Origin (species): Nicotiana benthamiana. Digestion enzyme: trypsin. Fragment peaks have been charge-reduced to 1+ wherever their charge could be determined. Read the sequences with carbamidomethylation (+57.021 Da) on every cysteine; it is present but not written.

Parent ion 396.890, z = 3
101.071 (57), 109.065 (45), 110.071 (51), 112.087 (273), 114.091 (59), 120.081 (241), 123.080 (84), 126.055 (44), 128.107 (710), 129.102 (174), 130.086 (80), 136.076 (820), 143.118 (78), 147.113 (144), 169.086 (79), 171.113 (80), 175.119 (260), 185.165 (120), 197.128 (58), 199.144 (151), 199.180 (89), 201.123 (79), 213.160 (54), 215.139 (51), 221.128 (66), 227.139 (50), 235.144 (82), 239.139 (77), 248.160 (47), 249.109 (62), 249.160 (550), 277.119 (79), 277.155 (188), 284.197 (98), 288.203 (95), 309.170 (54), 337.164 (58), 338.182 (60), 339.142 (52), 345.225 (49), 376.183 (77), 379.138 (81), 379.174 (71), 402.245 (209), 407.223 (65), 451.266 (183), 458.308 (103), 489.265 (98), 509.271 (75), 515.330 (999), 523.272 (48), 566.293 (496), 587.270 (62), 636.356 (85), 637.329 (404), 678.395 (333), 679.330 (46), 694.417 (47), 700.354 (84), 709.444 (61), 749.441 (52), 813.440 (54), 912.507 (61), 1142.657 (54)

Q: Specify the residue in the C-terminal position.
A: R (arginine).

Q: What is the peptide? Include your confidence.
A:
1) LYVILQHM[Oxidation]R | secure

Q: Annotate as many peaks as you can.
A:
101.07  imm Q
110.07  imm H
112.09  imm R-NH3
136.08  imm Y
175.12  y1
249.16  a2
277.16  b2
407.22  y6 2+
523.27  y4-CH4SO
587.27  y4
636.36  y5-CH4SO
700.35  y5
749.44  y6-CH4SO
813.44  y6
912.51  y7